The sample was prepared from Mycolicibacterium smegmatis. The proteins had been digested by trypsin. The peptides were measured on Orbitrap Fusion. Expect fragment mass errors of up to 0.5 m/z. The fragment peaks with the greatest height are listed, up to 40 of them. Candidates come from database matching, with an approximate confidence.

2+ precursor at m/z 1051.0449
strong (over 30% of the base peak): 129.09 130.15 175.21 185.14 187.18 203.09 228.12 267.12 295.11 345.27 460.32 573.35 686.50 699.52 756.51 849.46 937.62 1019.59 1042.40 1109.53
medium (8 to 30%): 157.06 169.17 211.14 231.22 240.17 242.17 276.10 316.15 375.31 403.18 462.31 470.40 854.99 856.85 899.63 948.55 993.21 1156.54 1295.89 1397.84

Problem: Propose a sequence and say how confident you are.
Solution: VQFQSGGPGSHAVYLLDGLR - secure

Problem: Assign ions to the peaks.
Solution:
  157.06 y1-H2O
  175.21 y1
  211.14 b2-NH3
  228.12 b2
  345.27 y3
  375.31 b3
  460.32 y4
  573.35 y5
  686.50 y6
  699.52 y13 2+
  756.51 y15 2+
  849.46 y7
  854.99 y17-H2O 2+
  937.62 y18 2+
  948.55 y8
  1019.59 y9
  1042.40 prec-H2O 2+
  1156.54 y10
  1397.84 y13